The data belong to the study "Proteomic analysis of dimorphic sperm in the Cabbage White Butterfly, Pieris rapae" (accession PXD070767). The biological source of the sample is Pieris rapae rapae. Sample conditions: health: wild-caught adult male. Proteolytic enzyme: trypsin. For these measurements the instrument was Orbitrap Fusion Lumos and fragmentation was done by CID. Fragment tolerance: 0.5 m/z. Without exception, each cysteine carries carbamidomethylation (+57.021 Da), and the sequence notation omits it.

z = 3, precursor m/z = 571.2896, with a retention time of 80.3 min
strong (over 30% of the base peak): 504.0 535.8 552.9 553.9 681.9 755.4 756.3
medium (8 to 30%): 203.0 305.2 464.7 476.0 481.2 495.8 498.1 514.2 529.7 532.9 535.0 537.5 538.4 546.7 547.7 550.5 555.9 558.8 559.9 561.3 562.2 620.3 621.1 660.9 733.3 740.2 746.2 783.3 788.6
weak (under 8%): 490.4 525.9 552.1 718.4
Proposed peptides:
1) SDFDSGKELLCTVLK 0.99
PTMs: only the fixed ones | Chemical formula: C74H122N18O26S | Calculated mass: 1710.8498 Da | Precursor mass error: -1.7 ppm | Bonds covered: 6 of 14 | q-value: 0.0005 | Observed mass: 1710.847 Da | Order not fixed by the main ion series: S1-D2, D4-S5, G6-L9, C11-L14
Annotation: 620.3 [y_5]; 733.3 [y_6]; 681.9 [y_12++]; 755.4 [y_13++]; 504.0 [y_13+++]; 203.0 [b_2]; 552.1 [b_5]; 490.4 [b_9++]; 546.7 [b_10++]; 783.3 [b_14++]; 481.2 [b_9-H2O++]; 621.1 [y_5 isotope]